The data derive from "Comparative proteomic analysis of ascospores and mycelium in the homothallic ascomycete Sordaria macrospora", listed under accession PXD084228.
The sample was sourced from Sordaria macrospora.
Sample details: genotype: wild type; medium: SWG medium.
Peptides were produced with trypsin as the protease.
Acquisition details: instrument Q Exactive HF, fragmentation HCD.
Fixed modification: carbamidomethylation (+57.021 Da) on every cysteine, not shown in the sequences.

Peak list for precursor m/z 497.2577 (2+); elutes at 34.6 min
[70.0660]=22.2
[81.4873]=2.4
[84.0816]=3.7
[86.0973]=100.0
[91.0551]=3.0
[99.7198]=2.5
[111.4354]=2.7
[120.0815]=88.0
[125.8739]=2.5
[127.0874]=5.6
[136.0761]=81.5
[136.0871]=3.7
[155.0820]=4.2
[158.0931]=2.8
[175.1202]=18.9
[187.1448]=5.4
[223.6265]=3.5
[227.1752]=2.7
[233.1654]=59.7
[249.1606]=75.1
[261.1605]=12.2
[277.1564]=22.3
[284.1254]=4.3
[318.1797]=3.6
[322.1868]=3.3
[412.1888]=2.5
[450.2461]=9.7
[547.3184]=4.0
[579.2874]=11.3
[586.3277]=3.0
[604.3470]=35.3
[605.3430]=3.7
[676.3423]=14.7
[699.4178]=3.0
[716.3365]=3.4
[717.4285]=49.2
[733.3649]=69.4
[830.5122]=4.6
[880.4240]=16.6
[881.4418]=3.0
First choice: LFGPEQFR
How sure: 0.90
Mass error: -7.2 ppm
Explained intensity: 59%
Backbone bonds with an ion: 7 of 7
Taxon: Sordaria macrospora
Residues the ladder does not order: none
Annotation:
- 86.0973: imm. L/I
- 120.0815: imm. F
- 733.3649: y6+
- 233.1654: a2+
- 70.0660: imm. P
- 175.1202: y1+
- 880.4240: y7+
- 676.3423: y5+
- 261.1605: b2+
- 579.2874: y4+
- 450.2461: y3+
- 127.0874: int. GP-CO
- 284.1254: int. GPE
- 155.0820: int. GP
- 318.1797: b3+
- 716.3365: y6-NH3+
- 322.1868: y2+
- 158.0931: y1-NH3+